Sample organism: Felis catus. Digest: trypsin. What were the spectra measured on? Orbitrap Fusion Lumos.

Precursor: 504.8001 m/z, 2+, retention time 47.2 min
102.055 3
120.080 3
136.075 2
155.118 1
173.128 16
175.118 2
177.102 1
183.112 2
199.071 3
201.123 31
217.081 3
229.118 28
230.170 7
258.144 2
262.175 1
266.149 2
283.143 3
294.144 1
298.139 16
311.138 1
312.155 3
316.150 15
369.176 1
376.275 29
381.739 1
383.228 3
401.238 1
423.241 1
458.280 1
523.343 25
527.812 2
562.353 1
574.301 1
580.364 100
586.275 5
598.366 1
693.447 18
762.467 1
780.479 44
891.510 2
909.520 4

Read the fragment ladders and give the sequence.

The precursor's neutral mass is 1007.586 Da, given m/z 504.8001 and charge 2+.

Start at 19.018 (water plus a proton) and follow the y series from the C-terminus:
y1 376.275: +357.257 = K(+229.16)
y2 523.343: +147.068 = F
y3 580.364: +57.021 = G
y4 693.447: +113.083 = L/I
y5 780.479: +87.032 = S
y6 909.520: +129.041 = E
Difference between MH+ and the last y ion: 99.07 = V

b series | from N-terminus | start H+ (1.007):
b2 229.118: +228.111 = tentatively D + L/I, or E + V, or M + P, order unknown
b3 316.150: +87.032 = S

So the match is VESLGFK[+229.1629], and its mass works out to 1007.585 Da. The masses do not tell L from I, so that choice is not read from the ladders.

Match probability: 0.99
Assigned peaks:
376.28	y1
523.34	y2
580.36	y3
693.45	y4
780.48	y5
909.52	y6
229.12	b2
316.15	b3
562.35	y3-H2O
762.47	y5-H2O
381.74	y5-H2O++
891.51	y6-H2O
298.14	b3-H2O
201.12	a2
199.07	int(ES-H2O)
217.08	int(ES)
258.14	int(SLG)
102.06	imm E
120.08	imm F
230.17	intact tag